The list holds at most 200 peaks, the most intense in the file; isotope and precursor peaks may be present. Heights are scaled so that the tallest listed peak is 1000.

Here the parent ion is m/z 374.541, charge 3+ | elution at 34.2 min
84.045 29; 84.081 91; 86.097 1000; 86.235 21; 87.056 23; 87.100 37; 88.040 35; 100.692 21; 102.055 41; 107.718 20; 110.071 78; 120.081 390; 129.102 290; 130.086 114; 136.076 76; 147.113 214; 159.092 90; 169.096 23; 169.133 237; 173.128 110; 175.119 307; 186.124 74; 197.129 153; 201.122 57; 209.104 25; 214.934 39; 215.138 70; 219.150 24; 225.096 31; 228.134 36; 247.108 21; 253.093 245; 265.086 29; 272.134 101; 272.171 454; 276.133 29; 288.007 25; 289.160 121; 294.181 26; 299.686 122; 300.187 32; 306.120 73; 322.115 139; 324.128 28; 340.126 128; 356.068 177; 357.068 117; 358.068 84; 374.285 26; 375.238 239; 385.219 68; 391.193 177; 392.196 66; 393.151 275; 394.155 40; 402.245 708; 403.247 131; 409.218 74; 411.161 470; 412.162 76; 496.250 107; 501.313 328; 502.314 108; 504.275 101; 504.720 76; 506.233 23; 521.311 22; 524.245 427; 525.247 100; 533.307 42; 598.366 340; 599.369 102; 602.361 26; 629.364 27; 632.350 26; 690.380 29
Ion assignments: y1 +R (175.12), y2 +N (289.16), y3 +I (402.25), y4 +V (501.31), y5 +P (598.37), y5++ (299.69), b2 +DH (253.09), b3 +S (340.13), b4 +A (411.16), b5 +I (524.25), y2-NH3 (272.13), y3-NH3 (385.22), b3-H2O (322.12), b4-H2O (393.15), b5-H2O (506.23), a1 (88.04), a2 (225.10), a5 (496.25), PV-CO internal (169.13), PV internal (197.13), IN internal (228.13), HSAI internal (409.22), imm L/I (86.10), imm N (87.06), imm H (110.07), imm L/I 13C (87.10), y5++ 13C (300.19), b4-H2O 13C (394.16), y3 13C (403.25), b4 13C (412.16), y4 13C (502.31), b5 13C (525.25), y5 13C (599.37)
Plausible peptides:
1) DHSAIPVINR (0.99)
Molecular formula: C48H80N16O15; Intensity explained: 62%; Bonds covered: 8 of 9; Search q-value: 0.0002; Source protein: Aminopeptidase N (ANPEP, P15144); Residues: 649-658; Taxon: Homo sapiens; Neutral mass: 1120.601 Da

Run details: Sample: Homo sapiens. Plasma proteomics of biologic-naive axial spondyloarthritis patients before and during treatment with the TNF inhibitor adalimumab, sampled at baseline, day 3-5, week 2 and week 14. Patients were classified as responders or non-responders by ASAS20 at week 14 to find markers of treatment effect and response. Conditions of this sample: material: depleted plasma; treatment: adalimumab; clinical group: axial spondyloarthritis, non-responder. The digest was prepared with trypsin. The spectra were recorded on Q Exactive HF.